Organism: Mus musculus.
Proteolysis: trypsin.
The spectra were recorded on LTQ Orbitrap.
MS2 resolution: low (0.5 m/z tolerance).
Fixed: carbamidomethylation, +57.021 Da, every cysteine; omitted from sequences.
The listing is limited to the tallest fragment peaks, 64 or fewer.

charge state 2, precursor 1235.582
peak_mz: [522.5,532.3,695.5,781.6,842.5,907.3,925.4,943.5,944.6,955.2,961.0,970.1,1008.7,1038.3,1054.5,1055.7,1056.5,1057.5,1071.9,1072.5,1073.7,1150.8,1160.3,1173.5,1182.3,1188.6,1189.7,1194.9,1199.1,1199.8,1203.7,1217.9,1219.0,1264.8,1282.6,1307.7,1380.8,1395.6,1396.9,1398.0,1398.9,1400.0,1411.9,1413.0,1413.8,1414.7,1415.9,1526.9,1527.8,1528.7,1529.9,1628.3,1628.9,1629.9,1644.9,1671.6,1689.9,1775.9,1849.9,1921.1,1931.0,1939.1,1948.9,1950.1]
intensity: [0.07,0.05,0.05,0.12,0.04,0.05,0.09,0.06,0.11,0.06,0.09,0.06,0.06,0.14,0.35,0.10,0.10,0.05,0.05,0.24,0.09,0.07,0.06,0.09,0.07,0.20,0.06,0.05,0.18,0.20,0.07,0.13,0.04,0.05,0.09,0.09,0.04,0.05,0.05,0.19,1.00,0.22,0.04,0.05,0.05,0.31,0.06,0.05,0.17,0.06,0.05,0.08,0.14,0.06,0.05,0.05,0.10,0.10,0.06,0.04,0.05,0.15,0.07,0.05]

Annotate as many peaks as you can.
522.5: y4
532.3: b5
695.5: b6
781.6: y6
842.5: b7
925.4: b8-H2O
943.5: b8
944.6: y7
961.0: y15-H2O^2+
970.1: y15^2+
1054.5: b9-H2O
1056.5: y8-NH3
1057.5: y8-NH3 isotope
1072.5: b9
1188.6: y9
1189.7: y9 isotope
1264.8: b11-H2O
1282.6: b11
1380.8: y11-H2O
1398.9: y11
1400.0: y11 isotope
1526.9: b13
1527.8: y12
1528.7: y12 isotope
1628.9: y13
1629.9: y13 isotope
1689.9: b14
1775.9: y14
1849.9: b15
1931.0: b16-H2O
1939.1: y15
1948.9: b16
1950.1: b16 isotope

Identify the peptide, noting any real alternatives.
GFEVVYM(ox)TEPIDEYCVQQLK(+6) (firm, 99%)